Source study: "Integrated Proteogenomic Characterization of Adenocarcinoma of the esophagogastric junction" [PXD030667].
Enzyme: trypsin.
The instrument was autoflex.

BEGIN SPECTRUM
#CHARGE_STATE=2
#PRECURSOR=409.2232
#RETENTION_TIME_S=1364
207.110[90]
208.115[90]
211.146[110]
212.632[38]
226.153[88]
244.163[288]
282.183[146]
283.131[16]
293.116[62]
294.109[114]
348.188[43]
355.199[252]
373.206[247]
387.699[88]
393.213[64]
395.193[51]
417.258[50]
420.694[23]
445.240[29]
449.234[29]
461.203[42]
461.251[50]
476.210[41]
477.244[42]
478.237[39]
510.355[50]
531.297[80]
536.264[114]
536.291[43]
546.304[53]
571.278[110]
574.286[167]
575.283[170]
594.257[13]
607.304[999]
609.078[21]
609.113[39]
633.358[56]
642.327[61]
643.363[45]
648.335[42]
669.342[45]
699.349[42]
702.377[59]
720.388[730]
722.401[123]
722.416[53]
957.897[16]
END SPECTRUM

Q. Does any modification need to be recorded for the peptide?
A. Modifications to report: none.

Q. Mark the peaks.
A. 244.163: y2+; 373.206: y3+; 536.264: y4+; 607.304: y5+; 720.388: y6+; 211.146: b2+; 282.183: b3+; 445.240: b4+; 574.286: b5+; 226.153: y2-H2O+; 355.199: y3-H2O+; 702.377: y6-H2O+; 348.188: internal-LAY; 461.203: internal-AYEP

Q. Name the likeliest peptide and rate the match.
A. PLAYEPK (very high)